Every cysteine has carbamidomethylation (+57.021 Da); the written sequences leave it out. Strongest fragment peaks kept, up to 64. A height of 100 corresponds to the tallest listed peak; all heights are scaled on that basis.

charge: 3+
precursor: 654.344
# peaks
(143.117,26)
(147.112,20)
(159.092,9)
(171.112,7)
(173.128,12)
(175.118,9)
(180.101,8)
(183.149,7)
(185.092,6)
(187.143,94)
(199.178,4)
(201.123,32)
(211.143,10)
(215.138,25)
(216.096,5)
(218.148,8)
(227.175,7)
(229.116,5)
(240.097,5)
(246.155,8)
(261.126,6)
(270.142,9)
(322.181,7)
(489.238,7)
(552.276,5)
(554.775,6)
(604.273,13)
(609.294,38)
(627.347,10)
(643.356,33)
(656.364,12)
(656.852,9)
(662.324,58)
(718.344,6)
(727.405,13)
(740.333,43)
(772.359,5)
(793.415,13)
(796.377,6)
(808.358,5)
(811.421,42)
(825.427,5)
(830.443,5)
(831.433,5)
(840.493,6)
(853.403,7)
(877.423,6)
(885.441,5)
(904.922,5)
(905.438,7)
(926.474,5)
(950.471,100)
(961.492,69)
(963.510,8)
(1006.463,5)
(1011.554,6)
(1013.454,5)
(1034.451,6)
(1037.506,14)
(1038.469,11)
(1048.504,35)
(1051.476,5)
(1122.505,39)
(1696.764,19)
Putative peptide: LGGKPSSPSLSPLMGFGSNK [90%]
Monoisotopic mass: 1960.0088 Da | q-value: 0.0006 | From protein: Partitioning defective 3 homolog B (PARD3B, Q8TEW8) | Protein positions: 358-377 | Organism: Homo sapiens | Precursor neutral mass: 1960.010 Da | Order not shown by the fragments: L1-G2, G3-S7, P8-S9, P12-L13, F16-N19
Assigned peaks: {"143.12": "a2", "147.11": "y1", "171.11": "b2", "552.28": "y5", "609.29": "y6", "627.35": "b7", "740.33": "y7", "793.42": "b9-H2O", "811.42": "b9", "950.47": "y9", "1011.55": "b11", "1037.51": "y10"}

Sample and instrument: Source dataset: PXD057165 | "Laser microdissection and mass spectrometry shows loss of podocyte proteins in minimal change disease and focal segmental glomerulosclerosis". The origin of the sample is Homo sapiens. Digest: trypsin. Acquisition instrument: Q Exactive.